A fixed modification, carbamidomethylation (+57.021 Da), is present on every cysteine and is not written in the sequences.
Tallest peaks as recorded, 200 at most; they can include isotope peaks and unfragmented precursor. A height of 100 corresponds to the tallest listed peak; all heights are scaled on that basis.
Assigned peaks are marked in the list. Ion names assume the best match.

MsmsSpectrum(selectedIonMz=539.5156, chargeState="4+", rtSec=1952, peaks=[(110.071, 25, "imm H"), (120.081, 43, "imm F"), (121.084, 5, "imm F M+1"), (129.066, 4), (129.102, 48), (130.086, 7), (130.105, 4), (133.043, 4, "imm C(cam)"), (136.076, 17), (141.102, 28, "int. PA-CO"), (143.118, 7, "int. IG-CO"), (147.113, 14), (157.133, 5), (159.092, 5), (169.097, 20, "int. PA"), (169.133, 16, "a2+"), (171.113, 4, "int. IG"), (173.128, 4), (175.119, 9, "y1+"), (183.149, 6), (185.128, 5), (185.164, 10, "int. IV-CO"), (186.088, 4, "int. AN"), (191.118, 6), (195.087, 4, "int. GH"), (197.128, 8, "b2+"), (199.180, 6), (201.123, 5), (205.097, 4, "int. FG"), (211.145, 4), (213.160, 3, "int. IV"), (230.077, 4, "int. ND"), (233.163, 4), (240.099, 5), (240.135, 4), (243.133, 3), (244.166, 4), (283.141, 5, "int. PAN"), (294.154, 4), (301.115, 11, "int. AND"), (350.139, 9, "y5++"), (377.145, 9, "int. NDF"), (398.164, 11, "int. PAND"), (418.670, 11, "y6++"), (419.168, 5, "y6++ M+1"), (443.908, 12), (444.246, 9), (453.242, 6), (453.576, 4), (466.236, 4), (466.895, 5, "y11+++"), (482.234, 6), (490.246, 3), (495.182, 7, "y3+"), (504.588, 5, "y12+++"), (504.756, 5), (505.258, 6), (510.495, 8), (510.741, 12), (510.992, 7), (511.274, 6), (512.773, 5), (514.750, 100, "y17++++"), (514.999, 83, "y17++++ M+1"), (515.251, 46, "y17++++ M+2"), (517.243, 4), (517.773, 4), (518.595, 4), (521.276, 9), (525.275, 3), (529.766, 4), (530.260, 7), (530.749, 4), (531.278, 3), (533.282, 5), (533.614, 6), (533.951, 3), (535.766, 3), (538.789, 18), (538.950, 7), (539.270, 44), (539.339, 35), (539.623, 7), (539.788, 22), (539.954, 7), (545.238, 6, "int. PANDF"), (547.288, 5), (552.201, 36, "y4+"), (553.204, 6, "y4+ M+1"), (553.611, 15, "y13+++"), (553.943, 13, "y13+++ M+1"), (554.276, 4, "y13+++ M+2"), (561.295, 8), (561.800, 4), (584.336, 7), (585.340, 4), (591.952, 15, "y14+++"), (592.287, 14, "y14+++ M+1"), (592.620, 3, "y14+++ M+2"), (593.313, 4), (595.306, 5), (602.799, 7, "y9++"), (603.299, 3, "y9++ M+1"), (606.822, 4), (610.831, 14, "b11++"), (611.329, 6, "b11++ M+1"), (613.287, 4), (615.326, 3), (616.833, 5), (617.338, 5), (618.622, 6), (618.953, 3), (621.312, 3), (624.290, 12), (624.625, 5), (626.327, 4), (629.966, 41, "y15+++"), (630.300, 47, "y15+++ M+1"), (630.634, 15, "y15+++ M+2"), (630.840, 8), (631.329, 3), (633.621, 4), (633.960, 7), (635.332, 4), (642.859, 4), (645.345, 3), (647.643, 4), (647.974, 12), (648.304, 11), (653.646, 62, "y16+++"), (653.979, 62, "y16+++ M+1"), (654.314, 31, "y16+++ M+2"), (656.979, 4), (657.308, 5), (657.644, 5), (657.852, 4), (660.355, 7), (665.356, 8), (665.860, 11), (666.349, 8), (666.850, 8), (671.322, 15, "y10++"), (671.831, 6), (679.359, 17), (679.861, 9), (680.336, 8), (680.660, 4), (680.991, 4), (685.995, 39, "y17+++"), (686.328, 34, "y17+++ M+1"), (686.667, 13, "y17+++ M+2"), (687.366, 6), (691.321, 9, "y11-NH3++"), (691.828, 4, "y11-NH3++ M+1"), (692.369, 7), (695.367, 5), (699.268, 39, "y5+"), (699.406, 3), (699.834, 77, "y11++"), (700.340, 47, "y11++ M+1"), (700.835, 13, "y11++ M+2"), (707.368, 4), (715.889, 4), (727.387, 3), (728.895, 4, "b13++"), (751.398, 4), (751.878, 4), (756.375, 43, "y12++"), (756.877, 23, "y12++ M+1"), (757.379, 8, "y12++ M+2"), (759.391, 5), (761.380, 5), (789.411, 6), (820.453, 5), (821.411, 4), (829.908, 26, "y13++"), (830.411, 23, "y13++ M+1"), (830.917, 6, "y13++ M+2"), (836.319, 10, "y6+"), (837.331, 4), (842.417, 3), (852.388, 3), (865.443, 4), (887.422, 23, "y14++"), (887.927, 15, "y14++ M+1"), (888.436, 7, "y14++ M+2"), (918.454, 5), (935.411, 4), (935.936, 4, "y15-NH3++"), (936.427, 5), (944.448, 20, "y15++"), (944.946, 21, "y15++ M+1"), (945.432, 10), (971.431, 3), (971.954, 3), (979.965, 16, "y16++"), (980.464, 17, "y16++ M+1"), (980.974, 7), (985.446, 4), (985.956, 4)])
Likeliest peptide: VPANDFIGHRIVHFGCCR
P(correct): 99%
Modifications: only the fixed ones
Formula: C94H143N31O24S2
Theoretical neutral mass: 2154.0364 Da
Precursor error: -1.4 ppm
Intensity explained: 63%
Bond coverage: 15 of 17
Neutral mass: 2154.033 Da

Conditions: The sample: run type: standard. The fragments were produced by HCD. These are synthetic peptides, not a digest.